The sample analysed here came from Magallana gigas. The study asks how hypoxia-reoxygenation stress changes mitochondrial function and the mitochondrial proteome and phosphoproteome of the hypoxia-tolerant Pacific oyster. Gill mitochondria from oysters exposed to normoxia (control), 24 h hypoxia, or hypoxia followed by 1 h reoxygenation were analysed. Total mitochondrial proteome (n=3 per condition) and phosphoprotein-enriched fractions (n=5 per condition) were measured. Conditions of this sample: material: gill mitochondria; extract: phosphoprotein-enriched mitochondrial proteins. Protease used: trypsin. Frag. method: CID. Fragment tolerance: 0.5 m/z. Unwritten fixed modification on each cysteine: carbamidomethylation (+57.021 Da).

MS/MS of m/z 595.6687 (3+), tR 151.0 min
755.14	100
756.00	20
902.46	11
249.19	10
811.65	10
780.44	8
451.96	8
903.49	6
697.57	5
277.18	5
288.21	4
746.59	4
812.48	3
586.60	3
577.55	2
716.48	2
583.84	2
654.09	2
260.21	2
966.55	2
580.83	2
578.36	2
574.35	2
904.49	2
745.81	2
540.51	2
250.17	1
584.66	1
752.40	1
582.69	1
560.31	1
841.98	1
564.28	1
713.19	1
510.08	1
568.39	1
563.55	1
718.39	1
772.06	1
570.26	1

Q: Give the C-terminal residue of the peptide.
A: Lysine, K.

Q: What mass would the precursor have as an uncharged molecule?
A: 1783.984 Da. Working: subtract the proton mass 1.00728 from the m/z, then multiply by 3.

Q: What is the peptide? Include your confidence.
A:
* YLDSNLLTLNQHLLK	99%

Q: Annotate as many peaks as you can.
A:
697.57 → y12 2+
755.14 → y13 2+
811.65 → y14 2+
277.18 → b2
902.46 → b8-H2O
451.96 → b8-H2O 2+
249.19 → a2

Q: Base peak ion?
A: The identity of the m/z 755.14 peak is y13 2+: the last 13 residues (DSNLLTLNQHLLK), charge 2+.

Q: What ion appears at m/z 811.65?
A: m/z 811.65 is assigned as y14 2+, that is, the last 14 residues (LDSNLLTLNQHLLK), charge 2+.

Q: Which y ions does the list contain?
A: y12, y13 and y14.

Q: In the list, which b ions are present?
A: b2.